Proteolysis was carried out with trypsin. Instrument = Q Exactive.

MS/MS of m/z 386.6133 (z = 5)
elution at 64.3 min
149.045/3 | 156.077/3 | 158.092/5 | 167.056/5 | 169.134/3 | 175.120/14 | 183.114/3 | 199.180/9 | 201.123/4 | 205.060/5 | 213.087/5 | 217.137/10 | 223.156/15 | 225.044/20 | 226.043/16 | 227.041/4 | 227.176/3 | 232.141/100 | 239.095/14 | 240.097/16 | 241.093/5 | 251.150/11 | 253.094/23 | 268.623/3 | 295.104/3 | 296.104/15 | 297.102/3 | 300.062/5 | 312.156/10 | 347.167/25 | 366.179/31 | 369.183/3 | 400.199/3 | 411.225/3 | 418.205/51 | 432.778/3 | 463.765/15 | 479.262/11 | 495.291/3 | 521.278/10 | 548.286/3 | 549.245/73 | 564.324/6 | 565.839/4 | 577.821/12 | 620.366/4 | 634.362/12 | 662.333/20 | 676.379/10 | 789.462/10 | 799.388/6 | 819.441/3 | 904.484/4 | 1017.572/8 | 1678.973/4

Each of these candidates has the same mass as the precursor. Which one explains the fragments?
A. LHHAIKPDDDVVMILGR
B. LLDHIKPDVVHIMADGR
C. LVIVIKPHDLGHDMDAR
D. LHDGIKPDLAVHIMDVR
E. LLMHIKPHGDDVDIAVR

LLDHIKPDVVHIMADGR, labeled B.

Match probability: 0.99
Peak annotations: y2 232.141 | y5 549.245 | y4 418.205 | int. LDH 366.179 | y3 347.167 | int. DH 253.094 | y6 662.333 | int. HI-CO 223.156 | y1 175.120 | b11^2 634.362 | int. HI 251.150 | b4 479.262 | int. PDV 312.156 | a2 199.180 | y7 799.388 | y1-NH3 158.092 | int. PD 213.087 | b10^2 565.839 | y7^2 400.199 | int. PDVV 411.225 | int. PDVVH 548.286 | b2 227.176